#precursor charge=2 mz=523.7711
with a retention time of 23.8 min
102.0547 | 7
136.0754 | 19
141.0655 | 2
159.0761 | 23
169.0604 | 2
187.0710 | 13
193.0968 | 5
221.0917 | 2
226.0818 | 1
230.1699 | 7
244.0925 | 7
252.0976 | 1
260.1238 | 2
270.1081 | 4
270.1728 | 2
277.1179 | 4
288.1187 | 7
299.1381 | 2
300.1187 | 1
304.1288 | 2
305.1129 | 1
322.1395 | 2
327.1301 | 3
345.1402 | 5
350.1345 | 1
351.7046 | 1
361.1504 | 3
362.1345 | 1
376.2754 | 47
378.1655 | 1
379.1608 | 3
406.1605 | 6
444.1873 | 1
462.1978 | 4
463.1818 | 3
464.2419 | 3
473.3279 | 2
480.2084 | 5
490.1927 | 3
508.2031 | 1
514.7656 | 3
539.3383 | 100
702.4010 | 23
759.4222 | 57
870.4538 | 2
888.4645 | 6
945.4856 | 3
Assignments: 376.2754 y1 +K(+229.16); 539.3383 y2 +Y; 702.4010 y3 +Y; 759.4222 y4 +G; 888.4645 y5 +E; 945.4856 y6 +G; 159.0761 b2 +TG; 288.1187 b3 +E; 345.1402 b4 +G; 508.2031 b5 +Y; 870.4538 y5-18; 464.2419 y6-18(2+); 141.0655 b2-18; 270.1081 b3-18; 327.1301 b4-18; 490.1927 b5-18; 260.1238 a3; 480.2084 a5; 514.7656 precursor-18(2+); 169.0604 internal GE-18; 187.0710 internal GE; 193.0968 internal GY-28; 221.0917 internal GY; 226.0818 internal GEG-18; 244.0925 internal GEG; 350.1345 internal EGY; 102.0547 immonium E; 136.0754 immonium Y; 230.1699 intact tag
Putative peptide: TGEGYYK(+229.16) (99%)
Monoisotopic mass: 1045.5283 Da; Mass error: -0.6 ppm; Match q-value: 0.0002; Observed mass: 1045.528 Da; Residues whose order the peaks leave open: none

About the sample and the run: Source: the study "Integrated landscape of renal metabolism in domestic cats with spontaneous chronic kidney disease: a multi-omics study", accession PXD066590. The sample material stems from Felis catus. Sample details: material: kidney cortex. The digesting enzyme was trypsin. The data come from Orbitrap Fusion Lumos.